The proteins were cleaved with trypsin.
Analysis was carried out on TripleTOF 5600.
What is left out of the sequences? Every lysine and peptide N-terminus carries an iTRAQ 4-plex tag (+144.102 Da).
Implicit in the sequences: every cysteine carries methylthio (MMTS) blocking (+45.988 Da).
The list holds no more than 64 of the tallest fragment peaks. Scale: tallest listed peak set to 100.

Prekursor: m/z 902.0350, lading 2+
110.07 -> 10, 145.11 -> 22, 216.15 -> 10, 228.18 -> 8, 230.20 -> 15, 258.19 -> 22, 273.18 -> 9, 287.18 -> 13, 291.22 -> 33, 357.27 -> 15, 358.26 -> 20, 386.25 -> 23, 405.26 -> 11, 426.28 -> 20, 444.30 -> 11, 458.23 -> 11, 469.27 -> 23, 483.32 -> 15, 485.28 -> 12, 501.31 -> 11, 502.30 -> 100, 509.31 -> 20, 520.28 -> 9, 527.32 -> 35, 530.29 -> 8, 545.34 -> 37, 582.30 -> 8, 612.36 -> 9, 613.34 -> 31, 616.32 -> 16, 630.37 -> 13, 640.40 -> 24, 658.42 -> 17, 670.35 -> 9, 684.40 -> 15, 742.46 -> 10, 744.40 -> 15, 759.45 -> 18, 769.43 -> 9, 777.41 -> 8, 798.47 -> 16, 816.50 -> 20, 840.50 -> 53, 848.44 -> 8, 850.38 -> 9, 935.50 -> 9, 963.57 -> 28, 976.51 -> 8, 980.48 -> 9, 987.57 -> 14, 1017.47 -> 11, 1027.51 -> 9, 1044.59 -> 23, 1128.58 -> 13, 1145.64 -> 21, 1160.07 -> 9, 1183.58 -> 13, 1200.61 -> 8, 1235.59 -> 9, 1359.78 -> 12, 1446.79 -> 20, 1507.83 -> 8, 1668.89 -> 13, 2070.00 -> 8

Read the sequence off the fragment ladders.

The neutral mass is 1802.055 Da for the 2+ precursor at m/z 902.0350.

The y series goes from the C-terminus, and its starting value is water plus a proton (19.018):
y1 291.22: +272.20 = K(+144.10)
y2 405.26: +114.04 = N
y3 502.30: +97.04 = P
y4 630.37: +128.07 = Q
y6 840.50: +210.13 = a mass that would fit L/I + P
y7 987.57: +147.07 = F
y8 1044.59: +57.02 = G
y9 1145.64: +101.05 = T
y11 1359.78: +214.14 = a mass that would fit L/I + T
y12 1446.79: +87.01 = S
Remainder from the last y ion to MH+: 356.27 = a mass that would fit L/I + V, after taking off the terminal +144.10

For the b series, read from the N-terminus and start from a proton (1.007):
b1 258.19: +257.18 = L/I with the terminal +144.10
b2 357.27: +99.08 = V
b3 444.30: +87.03 = S
b4 545.34: +101.04 = T
b5 658.42: +113.08 = L/I
b7 816.50: +158.08 = a mass that would fit A + S, or G + T
b8 963.57: +147.07 = F

Combined: LVSTLTGF{210.13}QPNK. These steps give only the mass of each gap. Leu and Ile weigh the same, so both are written L.

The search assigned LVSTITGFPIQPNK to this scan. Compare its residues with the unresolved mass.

210.13 Da is PI, whose residues add up to 210.137.
Total: 1802.055 Da calculated, 1802.055 Da from the precursor.

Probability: 99%
Ions assigned: {"502.30": "y3", "840.50": "y6", "545.34": "b4", "527.32": "b4-H2O", "291.22": "y1", "613.34": "y4-NH3", "963.57": "b8", "640.40": "b5-H2O", "1044.59": "y8", "258.19": "b1", "145.11": "intact tag", "1145.64": "y9", "816.50": "b7", "426.28": "b3-H2O", "1446.79": "y12", "658.42": "b5", "230.20": "a1", "357.27": "b2", "987.57": "y7", "630.37": "y4", "485.28": "y3-NH3", "1359.78": "y11", "405.26": "y2", "444.30": "b3"}